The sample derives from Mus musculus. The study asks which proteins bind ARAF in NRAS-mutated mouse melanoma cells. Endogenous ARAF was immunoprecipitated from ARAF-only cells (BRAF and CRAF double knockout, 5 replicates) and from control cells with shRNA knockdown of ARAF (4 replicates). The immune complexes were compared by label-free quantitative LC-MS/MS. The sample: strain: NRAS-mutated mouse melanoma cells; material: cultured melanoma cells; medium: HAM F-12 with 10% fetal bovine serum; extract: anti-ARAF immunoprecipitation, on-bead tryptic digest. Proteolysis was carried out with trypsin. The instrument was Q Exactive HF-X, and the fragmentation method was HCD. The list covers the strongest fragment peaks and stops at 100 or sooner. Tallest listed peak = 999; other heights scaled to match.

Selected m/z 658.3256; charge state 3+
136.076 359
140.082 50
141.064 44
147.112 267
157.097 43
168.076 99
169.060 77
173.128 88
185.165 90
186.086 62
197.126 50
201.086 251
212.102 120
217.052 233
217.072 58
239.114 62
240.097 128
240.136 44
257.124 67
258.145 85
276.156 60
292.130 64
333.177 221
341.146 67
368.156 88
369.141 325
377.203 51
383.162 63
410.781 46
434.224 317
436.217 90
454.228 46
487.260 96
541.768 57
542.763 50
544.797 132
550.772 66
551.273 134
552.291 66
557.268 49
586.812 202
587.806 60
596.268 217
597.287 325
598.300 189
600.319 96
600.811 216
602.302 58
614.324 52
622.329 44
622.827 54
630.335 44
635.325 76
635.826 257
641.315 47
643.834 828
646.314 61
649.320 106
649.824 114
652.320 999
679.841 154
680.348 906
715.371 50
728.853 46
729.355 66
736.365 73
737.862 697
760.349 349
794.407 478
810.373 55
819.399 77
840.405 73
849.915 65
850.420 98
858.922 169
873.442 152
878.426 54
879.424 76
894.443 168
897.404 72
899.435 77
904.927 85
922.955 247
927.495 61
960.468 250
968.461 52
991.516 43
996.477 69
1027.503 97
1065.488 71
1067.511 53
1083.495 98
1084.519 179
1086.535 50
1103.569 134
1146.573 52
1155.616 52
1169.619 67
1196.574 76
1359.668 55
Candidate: QGAEIDGRSVSLYYTGEK - very strong
Chemical formula: C85H133N23O31
Precursor error: +0.6 ppm
Explained intensity: 61%
Bond coverage: 15 of 17
Source protein: Nucleolin (Ncl, P09405)
Residues: 452-469
Precursor neutral mass: 1971.955 Da
Fragment assignments: 136.076 [immonium Y] | 147.112 [y1] | 168.076 [b2-H2O] | 169.060 [b2-NH3] | 186.086 [b2] | 201.086 [internal-AE] | 239.114 [b3-H2O] | 240.097 [b3-NH3] | 257.124 [b3] | 258.145 [y2-H2O] | 276.156 [y2] | 333.177 [y3] | 368.156 [b4-H2O] | 369.141 [b4-NH3] | 434.224 [y4] | 541.768 [b11-H2O^2] | 550.772 [b11^2] | 596.268 [b6-H2O] | 597.287 [y5] | 598.300 [b12-H2O^2] | 652.320 [p-H2O^3] | 679.841 [b13-H2O^2] | 680.348 [y12^2] | 728.853 [y13-H2O^2] | 729.355 [y13-NH3^2] | 737.862 [y13^2] | 760.349 [y6] | 794.407 [y14^2] | 810.373 [b8-NH3] | 840.405 [b16-H2O^2] | 849.915 [y15-H2O^2] | 850.420 [y15-NH3^2] | 858.922 [y15^2] | 873.442 [y7] | 894.443 [y16^2] | 897.404 [b9-NH3] | 904.927 [b17-H2O^2] | 922.955 [y17^2] | 960.468 [y8] | 996.477 [b10-NH3] | 1083.495 [b11-NH3] | 1146.573 [y10]